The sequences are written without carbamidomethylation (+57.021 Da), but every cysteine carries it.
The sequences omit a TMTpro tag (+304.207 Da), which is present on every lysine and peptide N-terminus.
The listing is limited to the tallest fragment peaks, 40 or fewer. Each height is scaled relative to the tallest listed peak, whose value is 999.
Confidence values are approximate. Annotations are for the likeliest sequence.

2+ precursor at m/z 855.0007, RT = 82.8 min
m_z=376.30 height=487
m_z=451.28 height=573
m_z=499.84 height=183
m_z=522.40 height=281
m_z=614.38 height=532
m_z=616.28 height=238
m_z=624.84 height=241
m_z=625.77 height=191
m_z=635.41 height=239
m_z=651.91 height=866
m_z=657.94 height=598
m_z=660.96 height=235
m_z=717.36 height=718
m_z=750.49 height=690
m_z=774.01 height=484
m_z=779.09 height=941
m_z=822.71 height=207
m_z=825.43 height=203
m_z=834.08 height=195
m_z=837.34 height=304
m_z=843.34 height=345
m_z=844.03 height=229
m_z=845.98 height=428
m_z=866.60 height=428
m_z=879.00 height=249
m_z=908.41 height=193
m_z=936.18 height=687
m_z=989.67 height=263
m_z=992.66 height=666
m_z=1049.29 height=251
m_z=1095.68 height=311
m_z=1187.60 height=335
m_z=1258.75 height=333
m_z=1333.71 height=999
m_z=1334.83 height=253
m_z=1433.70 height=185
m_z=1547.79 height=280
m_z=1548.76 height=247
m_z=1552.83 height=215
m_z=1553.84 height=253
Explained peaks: y1 (451.28), y2 (522.40), y3 (635.41), y5 (908.41), y9 (1333.71), b1 (376.30), b8 (1187.60), b9 (1258.75), precursor-H2O²⁺ (845.98), y9 13C (1334.83)
What it could be:
- APEQACLLAK	near certain
Molecular formula: C63[13C]14H131N15[15N]4O21S; Cleavages seen: 5 of 9; Organism: Rattus norvegicus; Precursor neutral mass: 1707.987 Da; Specificity: one end was not made by the enzyme

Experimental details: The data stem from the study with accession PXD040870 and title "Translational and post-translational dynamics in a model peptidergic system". The sample is from Rattus norvegicus. Proteome and phosphoproteome of rat supraoptic nucleus (neuronal cell bodies) and neurointermediate lobe (axonal terminals) were compared between control rats and rats water-deprived for 48 hours. Samples were TMTpro 16-plex labelled, pooled and fractionated by high pH reversed-phase chromatography before LC-MS/MS. The sample: strain: Sprague Dawley; material: supraoptic nucleus (neuronal cell bodies); group: treatments mixed within TMT plex: control and 48 h water deprivation; fraction: 12. Cleavage enzyme: trypsin. The instrument was Orbitrap Fusion Lumos, and the fragmentation method was CID. Fragments were measured at unit resolution, so match them within 0.5 m/z.